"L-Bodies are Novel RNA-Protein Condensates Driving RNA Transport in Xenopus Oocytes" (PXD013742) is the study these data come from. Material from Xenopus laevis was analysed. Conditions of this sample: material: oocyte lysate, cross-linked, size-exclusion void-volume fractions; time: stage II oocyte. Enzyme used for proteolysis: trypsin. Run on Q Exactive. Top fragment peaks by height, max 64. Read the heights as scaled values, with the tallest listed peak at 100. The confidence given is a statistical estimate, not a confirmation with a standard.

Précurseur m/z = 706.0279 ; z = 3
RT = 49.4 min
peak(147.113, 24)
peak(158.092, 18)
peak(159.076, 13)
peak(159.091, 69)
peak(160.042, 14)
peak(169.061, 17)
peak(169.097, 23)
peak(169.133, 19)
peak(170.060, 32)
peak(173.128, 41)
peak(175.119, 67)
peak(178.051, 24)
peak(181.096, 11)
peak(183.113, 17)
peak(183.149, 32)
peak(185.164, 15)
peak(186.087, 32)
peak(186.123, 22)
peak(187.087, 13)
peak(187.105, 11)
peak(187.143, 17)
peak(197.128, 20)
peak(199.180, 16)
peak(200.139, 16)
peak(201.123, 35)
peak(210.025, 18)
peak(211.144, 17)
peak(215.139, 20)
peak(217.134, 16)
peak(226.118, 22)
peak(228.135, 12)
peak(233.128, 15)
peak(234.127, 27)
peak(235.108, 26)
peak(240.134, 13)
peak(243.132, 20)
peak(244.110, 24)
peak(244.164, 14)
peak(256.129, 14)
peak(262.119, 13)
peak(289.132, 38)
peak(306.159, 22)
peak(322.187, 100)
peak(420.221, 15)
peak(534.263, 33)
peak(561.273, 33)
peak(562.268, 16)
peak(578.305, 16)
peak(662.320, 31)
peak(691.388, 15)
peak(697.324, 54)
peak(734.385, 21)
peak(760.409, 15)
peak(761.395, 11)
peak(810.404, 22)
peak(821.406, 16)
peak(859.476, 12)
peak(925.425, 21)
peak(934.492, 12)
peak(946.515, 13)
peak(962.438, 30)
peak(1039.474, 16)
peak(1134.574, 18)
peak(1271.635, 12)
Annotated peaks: 158.09 y1-NH3; 175.12 y1; 186.12 a2; 420.22 y4; 534.26 y5; 561.27 b5-NH3; 578.31 b5; 691.39 b6; 697.32 y6; 760.41 b7-H2O; 761.40 b7-NH3; 810.40 y7; 859.48 b8-H2O; 925.43 y8; 946.52 b9-H2O; 1039.47 y9
ID: NVVHQLSVSLNDLYNGTSR
Confidence: very strong, 99%
Next best: none
Mods: none; Molecular formula: C90H146N28O31; Mass error: -4.3 ppm; Intensity explained: 26%; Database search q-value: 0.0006; Neutral mass: 2115.062 Da; Residues whose order the peaks leave open: N1-Q5, S7-L10, G16-S18